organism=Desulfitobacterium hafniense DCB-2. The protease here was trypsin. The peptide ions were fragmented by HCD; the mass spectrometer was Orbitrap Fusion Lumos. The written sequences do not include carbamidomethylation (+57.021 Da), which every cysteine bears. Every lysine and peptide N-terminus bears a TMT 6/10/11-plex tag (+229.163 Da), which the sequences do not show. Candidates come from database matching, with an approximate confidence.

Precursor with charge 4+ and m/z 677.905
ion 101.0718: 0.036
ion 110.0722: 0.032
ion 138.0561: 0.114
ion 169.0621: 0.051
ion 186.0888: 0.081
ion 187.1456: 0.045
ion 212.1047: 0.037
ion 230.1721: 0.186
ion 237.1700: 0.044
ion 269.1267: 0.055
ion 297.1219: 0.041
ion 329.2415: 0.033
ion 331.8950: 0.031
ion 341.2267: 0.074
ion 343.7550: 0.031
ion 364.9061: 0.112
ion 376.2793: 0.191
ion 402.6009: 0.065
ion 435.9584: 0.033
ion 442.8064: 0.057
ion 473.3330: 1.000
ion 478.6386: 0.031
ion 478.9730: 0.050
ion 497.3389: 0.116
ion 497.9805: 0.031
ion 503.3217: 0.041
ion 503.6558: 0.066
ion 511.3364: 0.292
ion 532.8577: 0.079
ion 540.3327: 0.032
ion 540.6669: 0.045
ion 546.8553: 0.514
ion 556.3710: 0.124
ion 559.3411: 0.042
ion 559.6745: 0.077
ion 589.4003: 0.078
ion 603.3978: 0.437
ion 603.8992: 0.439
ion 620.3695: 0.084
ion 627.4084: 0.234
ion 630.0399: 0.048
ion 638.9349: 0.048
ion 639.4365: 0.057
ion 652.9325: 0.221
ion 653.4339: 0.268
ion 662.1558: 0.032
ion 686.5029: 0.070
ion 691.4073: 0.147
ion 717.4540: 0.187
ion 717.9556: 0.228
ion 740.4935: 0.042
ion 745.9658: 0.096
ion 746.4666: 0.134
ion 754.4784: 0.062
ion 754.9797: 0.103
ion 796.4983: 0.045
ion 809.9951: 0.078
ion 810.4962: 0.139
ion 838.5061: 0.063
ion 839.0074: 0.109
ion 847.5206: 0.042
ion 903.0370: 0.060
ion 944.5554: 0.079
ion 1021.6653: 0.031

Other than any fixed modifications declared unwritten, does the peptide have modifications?
Yes, namely oxidation on M17.

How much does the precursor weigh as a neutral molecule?
With 1.00728 as the proton mass, (m/z − 1.00728) × 4 = 2707.591 Da.

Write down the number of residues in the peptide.
It contains 19 residues.

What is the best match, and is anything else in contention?
VKPTHALVEGQGQTIAM[Oxidation]PK
Match confidence: confident

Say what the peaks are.
y2+ = 473.33 | b6++ = 546.86 | b7++ M+1 = 603.90 | b7++ = 603.40 | b5++ = 511.34 | b8++ M+1 = 653.43 | y4-CH4SO+ = 627.41 | b9++ M+1 = 717.96 | b8++ = 652.93 | y1+ = 376.28 | b9++ = 717.45 | whole tag = 230.17 | y4+ = 691.41 | b11++ M+1 = 810.50 | b10++ M+1 = 746.47 | y3-CH4SO+ = 556.37 | b6+++ = 364.91 | b12++ M+1 = 839.01 | b10++ = 745.97 | y3+ = 620.37 | GQ internal = 186.09 | b14-NH3++ = 944.56 | b11++ = 810.00 | b12+++ M+1 = 559.67 | b5+++ = 341.23 | b2+ = 686.50 | b7+++ = 402.60 | b12++ = 838.51 | b4++ = 442.81 | b9+++ M+1 = 478.97 | b11+++ M+1 = 540.67 | y2++ = 237.17 | b12+++ = 559.34 | y5-CH4SO+ = 740.49 | Q immonium = 101.07 | b1+ = 329.24 | b11+++ = 540.33 | H immonium = 110.07 | b5+ = 1021.67 | b2++ = 343.76 | b9+++ = 478.64

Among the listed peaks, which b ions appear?
b1, b2, b4, b5, b6, b7, b8, b9, b10, b11 and b12.

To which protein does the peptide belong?
Fumarylacetoacetate (FAA) hydrolase (Dhaf_1979, B8FRA4), residues 31 to 49.